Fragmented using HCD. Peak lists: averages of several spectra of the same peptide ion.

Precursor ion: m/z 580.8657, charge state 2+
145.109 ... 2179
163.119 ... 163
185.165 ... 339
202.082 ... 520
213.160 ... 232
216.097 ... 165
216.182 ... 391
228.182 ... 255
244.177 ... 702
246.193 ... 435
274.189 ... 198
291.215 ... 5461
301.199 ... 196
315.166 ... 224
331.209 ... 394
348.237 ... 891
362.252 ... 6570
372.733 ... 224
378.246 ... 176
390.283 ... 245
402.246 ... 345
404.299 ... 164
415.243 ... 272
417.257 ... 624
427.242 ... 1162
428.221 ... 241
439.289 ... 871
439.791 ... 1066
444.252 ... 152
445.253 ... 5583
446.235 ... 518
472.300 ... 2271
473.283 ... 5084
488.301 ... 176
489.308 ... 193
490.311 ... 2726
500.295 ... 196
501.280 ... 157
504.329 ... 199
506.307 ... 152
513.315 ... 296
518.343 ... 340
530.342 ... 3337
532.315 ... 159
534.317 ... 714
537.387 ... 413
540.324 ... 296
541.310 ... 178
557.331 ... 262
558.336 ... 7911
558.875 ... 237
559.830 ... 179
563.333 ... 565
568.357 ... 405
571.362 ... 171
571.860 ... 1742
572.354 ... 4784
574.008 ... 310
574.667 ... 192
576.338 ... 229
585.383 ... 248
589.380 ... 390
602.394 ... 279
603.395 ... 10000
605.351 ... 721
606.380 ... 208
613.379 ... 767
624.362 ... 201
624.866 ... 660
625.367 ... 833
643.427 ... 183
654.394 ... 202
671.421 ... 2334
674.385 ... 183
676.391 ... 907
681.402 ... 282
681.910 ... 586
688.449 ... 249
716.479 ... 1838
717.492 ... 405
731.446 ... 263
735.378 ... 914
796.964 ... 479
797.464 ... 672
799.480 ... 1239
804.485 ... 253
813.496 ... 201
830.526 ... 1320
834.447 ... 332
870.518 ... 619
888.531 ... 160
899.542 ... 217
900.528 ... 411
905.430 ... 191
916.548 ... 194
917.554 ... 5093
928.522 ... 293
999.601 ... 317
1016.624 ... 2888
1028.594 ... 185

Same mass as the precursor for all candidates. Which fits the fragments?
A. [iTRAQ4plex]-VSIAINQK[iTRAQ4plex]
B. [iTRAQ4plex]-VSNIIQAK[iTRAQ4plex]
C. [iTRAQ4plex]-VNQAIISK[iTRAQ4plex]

B, that is, [iTRAQ4plex]-VSNIIQAK[iTRAQ4plex]. Matches (b and y ions) = 6 for A, 14 for B and 7 for C.

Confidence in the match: 99%
Fragment ions: whole tag 145.11, internal SN 202.08, a1 216.18, b1 244.18, y1-NH3 274.19, y1 291.22, internal SNI 315.17, b2 331.21, y2 362.25, a3 417.26, b3-H2O 427.24, b3 445.25, y3-H2O 472.30, y3-NH3 473.28, y3 490.31, a4 530.34, b4-H2O 540.32, b4-NH3 541.31, b4 558.34, parent-H2O++ 571.86, parent-NH3++ 572.35, y4-H2O 585.38, y4 603.40, a5 643.43, b5-NH3 654.39, b5 671.42, y5 716.48, y5 isotope 717.49, b6 799.48, y6-NH3 813.50, y6 830.53, b7 870.52, y7-H2O 899.54, y7-NH3 900.53, y7 917.55